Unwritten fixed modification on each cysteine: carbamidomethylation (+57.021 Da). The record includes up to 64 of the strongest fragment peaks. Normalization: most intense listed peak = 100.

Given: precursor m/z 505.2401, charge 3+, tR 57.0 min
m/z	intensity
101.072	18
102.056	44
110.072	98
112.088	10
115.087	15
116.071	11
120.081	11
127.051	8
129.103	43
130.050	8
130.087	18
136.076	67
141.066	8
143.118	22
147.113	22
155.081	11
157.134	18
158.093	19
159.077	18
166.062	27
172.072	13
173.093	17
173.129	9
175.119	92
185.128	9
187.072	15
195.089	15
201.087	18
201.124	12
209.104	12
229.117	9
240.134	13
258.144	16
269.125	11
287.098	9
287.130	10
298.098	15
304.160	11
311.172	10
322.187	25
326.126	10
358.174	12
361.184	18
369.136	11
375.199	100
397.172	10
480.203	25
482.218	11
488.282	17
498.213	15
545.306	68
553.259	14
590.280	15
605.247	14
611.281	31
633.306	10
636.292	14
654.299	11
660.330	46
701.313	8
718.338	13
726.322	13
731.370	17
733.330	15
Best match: LAHCATEADGIAER
Confidence: 99%
Also possible: none found
Chemical formula: C61H100N20O23S
Matched intensity: 55%
Bond coverage: 12 of 13
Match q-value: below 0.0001
Species: Bordetella bronchiseptica
Observed mass: 1512.698 Da
Peaks accounted for: imm(E) = 102.056; imm(H) = 110.072; imm(R-17) = 112.088; int AT-18 = 155.081; a2 = 157.134; y1-17 = 158.093; int AD-28 = 159.077; int AT = 173.093; y1 = 175.119; b2 = 185.128; int AD = 187.072; int EA = 201.087; int AH = 209.104; int HC = 298.098; y2 = 304.160; b3 = 322.187; y3-17 = 358.174; int AHC = 369.136; y3 = 375.199; b4 = 482.218; y4 = 488.282; y5 = 545.306; b5 = 553.259; b6-18 = 636.292; b6 = 654.299; y6 = 660.330; y7 = 731.370
Probably mixed in: HGMATLDAQDEAQK (3+, m/z 505.57): y1 = 147.113; b2 = 195.089; b3 = 326.126; b5 = 498.213; y5 = 590.280; y6 = 718.338; b7 = 726.322

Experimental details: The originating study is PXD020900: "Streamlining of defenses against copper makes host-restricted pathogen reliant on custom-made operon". The material is from Bordetella bronchiseptica. The sample: material: cells; medium: Stainer-Scholte medium. The peptides come from proteins digested with trypsin. Run on Q Exactive.